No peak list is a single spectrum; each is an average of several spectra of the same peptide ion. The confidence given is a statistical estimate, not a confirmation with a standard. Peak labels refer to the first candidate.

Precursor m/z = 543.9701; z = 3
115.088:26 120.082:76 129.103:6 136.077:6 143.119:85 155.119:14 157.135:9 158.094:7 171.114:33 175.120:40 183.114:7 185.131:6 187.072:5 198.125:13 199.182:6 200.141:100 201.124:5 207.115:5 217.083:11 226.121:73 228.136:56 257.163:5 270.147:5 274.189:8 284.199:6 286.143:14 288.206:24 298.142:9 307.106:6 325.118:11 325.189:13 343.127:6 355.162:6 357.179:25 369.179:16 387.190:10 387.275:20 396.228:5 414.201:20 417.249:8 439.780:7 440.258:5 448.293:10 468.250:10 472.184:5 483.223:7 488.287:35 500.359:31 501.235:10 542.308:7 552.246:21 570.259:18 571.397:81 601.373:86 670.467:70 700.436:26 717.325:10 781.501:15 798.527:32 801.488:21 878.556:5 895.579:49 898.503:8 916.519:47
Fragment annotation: 175.12: y1 +R; 274.19: y2 +V; 387.28: y3 +L; 500.36: y4 +L; 571.40: y5 +A; 670.47: y6 +V; 798.53: y7 +Q; 895.58: y8 +P; 448.29: y8^2; 228.14: b2 +(cam)-AV; 357.18: b3 +E; 414.20: b4 +G; 501.24: b5 +S; 158.09: y1-17; 257.16: y2-17; 781.50: y7-17; 878.56: y8-17; 439.78: y8-17^2; 483.22: b5-18; 570.26: b6-18; 717.33: b7-18; 200.14: a2; 143.12: int VA-28; 157.14: int AL-28; 171.11: int VA; 185.13: int AL; 187.07: int EG; 198.13: int PQ-28; 226.12: int PQ; 284.20: int VAL; 286.14: int VEG; 325.19: int PQV; 396.23: int PQVA; 120.08: immonium F
Plausible peptides:
* (cam)-AVEGSSFPQVALLVR, probability 0.95
* AVE(cam)GSSFPQVALLVR, probability 0.05
Positional isomers that this scan does not fully resolve.
Modified residues: carbamidomethylation on the N-terminus
Molecular formula: C73H120N20O22
Explained intensity: 68%
Bonds covered: 12 of 14
Source protein: Proline--tRNA ligase (proS, P16659)

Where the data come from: Species: Escherichia coli. Ion dissociation was performed by HCD.